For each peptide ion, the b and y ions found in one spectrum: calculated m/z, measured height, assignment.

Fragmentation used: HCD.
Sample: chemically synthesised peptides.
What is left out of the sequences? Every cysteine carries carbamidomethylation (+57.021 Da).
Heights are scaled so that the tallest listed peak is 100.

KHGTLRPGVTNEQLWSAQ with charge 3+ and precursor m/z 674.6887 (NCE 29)
MZ = 147.076; intensity = 100; id = y1
MZ = 218.114; intensity = 41; id = y2
MZ = 266.161; intensity = 7; id = b2
MZ = 305.146; intensity = 17; id = y3
MZ = 473.783; intensity = 1; id = b9^2
MZ = 491.225; intensity = 8; id = y4
MZ = 581.328; intensity = 4; id = b11^2
MZ = 645.849; intensity = 19; id = b12^2
MZ = 693.415; intensity = 3; id = b6
MZ = 709.879; intensity = 46; id = b13^2
MZ = 766.421; intensity = 72; id = b14^2
MZ = 850.442; intensity = 5; id = y15^2
MZ = 859.460; intensity = 30; id = b15^2
MZ = 902.976; intensity = 22; id = b16^2
MZ = 938.495; intensity = 19; id = b17^2
MZ = 1290.691; intensity = 2; id = b12

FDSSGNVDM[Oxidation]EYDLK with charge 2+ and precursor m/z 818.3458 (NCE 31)
MZ = 147.113; intensity = 27; id = y1
MZ = 260.197; intensity = 42; id = y2
MZ = 263.103; intensity = 82; id = b2
MZ = 350.135; intensity = 21; id = b3
MZ = 375.224; intensity = 28; id = y3
MZ = 494.188; intensity = 3; id = b5
MZ = 514.734; intensity = 3; id = y8^2
MZ = 538.287; intensity = 29; id = y4
MZ = 608.231; intensity = 10; id = b6
MZ = 643.782; intensity = 2; id = y11^2
MZ = 667.330; intensity = 23; id = y5
MZ = 707.299; intensity = 9; id = b7
MZ = 814.365; intensity = 31; id = y6
MZ = 929.392; intensity = 100; id = y7
MZ = 1028.460; intensity = 35; id = y8
MZ = 1098.404; intensity = 2; id = b10
MZ = 1142.503; intensity = 19; id = y9
MZ = 1199.525; intensity = 36; id = y10
MZ = 1286.557; intensity = 22; id = y11
MZ = 1373.589; intensity = 20; id = y12
MZ = 1488.616; intensity = 5; id = y13

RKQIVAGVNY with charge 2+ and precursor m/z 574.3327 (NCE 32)
MZ = 182.081; intensity = 41; id = y1
MZ = 285.203; intensity = 5; id = b2
MZ = 296.124; intensity = 52; id = y2
MZ = 377.240; intensity = 16; id = b7^2
MZ = 426.774; intensity = 12; id = b8^2
MZ = 483.796; intensity = 25; id = b9^2
MZ = 496.282; intensity = 13; id = y9^2
MZ = 526.346; intensity = 16; id = b4
MZ = 625.414; intensity = 38; id = b5
MZ = 696.452; intensity = 36; id = b6
MZ = 753.473; intensity = 74; id = b7
MZ = 852.541; intensity = 100; id = b8
MZ = 966.584; intensity = 28; id = b9

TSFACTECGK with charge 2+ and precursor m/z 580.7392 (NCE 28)
MZ = 147.113; intensity = 2; id = y1
MZ = 189.087; intensity = 30; id = b2
MZ = 204.134; intensity = 7; id = y2
MZ = 336.155; intensity = 14; id = b3
MZ = 364.165; intensity = 16; id = y3
MZ = 377.647; intensity = 10; id = y6^2
MZ = 407.193; intensity = 8; id = b4
MZ = 413.165; intensity = 4; id = y7^2
MZ = 486.699; intensity = 36; id = y8^2
MZ = 493.208; intensity = 11; id = y4
MZ = 530.215; intensity = 5; id = y9^2
MZ = 594.255; intensity = 30; id = y5
MZ = 754.286; intensity = 78; id = y6
MZ = 825.323; intensity = 100; id = y7
MZ = 972.391; intensity = 58; id = y8
MZ = 1059.423; intensity = 9; id = y9